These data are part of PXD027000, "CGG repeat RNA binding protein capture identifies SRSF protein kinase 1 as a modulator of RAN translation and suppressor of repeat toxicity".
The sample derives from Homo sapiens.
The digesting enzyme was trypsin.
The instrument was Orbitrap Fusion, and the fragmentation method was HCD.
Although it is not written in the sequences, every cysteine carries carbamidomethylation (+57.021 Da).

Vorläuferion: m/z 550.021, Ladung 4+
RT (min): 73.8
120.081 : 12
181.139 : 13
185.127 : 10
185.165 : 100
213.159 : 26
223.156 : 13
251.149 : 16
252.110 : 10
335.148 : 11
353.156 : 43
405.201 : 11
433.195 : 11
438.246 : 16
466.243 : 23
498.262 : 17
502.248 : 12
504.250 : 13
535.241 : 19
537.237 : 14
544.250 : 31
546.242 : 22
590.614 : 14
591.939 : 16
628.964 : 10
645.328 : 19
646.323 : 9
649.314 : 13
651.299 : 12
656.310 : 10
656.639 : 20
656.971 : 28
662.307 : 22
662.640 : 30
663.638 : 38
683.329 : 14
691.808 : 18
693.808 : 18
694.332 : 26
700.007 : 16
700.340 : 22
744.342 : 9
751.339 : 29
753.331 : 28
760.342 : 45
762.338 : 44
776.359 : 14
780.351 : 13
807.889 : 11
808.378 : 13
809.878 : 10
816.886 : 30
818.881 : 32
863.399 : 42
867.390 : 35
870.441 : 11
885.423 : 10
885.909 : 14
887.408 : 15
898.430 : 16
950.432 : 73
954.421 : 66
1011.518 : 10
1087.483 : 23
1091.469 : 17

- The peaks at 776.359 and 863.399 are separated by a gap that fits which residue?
  The spacing comes out at 87.040. That corresponds to serine (S), residue mass 87.032.

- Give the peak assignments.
  - 181.139: y1
- 498.262: y3
- 645.328: y4
- 776.359: y5
- 863.399: y6
- 950.432: y7
- 1087.483: y8
- 544.250: y8 2+
- 691.808: y11 2+
- 760.342: y12 2+
- 816.886: y13 2+
- 885.423: y14 2+
- 590.614: y14 3+
- 662.307: y16 3+
- 700.007: y17 3+
- 213.159: b2
- 535.241: y8-H2O 2+
- 751.339: y12-H2O 2+
- 807.889: y13-H2O 2+
- 808.378: y13-NH3 2+
- 185.165: a2
- 223.156: int. HI-CO
- 251.149: int. HI
- 252.110: int. NH
- 335.148: int. TNH-H2O
- 353.156: int. TNH
- 433.195: int. HTGH
- 466.243: int. LTNH
- 502.248: int. NHIH
- 120.081: Imm-F
- 662.640: y16 3+ isotope
- 700.340: y17 3+ isotope

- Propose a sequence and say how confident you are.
  - VLTNHIHTGHHSSMFWMR(+6), probability 0.99

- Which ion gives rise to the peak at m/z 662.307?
  m/z 662.307 corresponds to y16 3+, i.e. the last 16 residues (TNHIHTGHHSSMFWMR), charge 3+.

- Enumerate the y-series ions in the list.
  y1, y3, y4, y5, y6, y7, y8, y11, y12, y13, y14, y16 and y17.